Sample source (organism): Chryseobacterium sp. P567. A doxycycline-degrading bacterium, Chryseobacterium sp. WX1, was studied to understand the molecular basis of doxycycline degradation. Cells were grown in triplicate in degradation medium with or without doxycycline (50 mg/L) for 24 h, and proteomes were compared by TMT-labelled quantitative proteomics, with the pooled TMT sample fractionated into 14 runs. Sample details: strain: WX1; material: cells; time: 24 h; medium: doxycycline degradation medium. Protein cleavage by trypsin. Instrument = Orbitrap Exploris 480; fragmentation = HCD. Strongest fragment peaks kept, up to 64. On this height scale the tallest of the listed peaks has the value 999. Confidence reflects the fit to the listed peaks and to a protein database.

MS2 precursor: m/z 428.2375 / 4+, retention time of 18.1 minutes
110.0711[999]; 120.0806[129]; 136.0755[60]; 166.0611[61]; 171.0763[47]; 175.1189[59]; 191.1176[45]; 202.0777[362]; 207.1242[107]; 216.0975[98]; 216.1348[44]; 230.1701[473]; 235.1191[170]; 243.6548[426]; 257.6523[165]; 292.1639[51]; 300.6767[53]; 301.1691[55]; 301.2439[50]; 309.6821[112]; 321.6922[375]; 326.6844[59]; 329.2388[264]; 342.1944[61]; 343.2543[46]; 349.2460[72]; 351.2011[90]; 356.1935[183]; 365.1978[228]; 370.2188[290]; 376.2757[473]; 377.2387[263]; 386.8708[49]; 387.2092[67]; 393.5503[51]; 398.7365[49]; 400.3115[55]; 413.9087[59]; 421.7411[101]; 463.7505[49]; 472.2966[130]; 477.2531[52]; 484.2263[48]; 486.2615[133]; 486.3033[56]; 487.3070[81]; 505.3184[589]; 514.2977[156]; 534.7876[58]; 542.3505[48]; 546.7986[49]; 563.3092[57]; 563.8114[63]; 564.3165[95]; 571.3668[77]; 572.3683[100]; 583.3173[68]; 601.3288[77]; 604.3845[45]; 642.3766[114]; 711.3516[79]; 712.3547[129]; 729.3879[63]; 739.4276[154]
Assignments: 376.28 y1 +K(+229.16), 505.32 y2 +E, 642.38 y3 +H, 321.69 y3^2, 739.43 y4 +P, 370.22 y4^2, 377.24 b1 +(+229.16)-F, 514.30 b2 +H, 257.65 b2^2, 601.33 b3 +S, 301.17 b3^2, 729.39 b4 +Q, 365.20 b4^2, 421.74 b5^2 +L, 486.26 b6^2 +E, 534.79 b7^2 +P, 487.31 y2-H2O, 546.80 y7-NH3^2, 583.32 b3-H2O, 292.16 b3-H2O^2, 712.35 b4-NH3, 356.19 b4-H2O^2, 477.25 b6-H2O^2, 349.25 a1, 486.30 a2, 207.12 PH-CO internal, 216.10 SQ internal, 235.12 PH internal, 110.07 H immonium, 120.08 F immonium, 230.17 tag ion
Leading candidate: (+229.16)-FHSQLEPHEK(+229.16)
ID confidence: 0.90
Modifications: a TMT 6/10/11-plex tag on the N-terminus and a TMT 6/10/11-plex tag on K10; Calculated monoisotopic mass: 1708.9302 Da; Precursor error: -5.5 ppm; Matched intensity: 67%; Neutral mass: 1708.921 Da; Peptide ends: one end was not made by the enzyme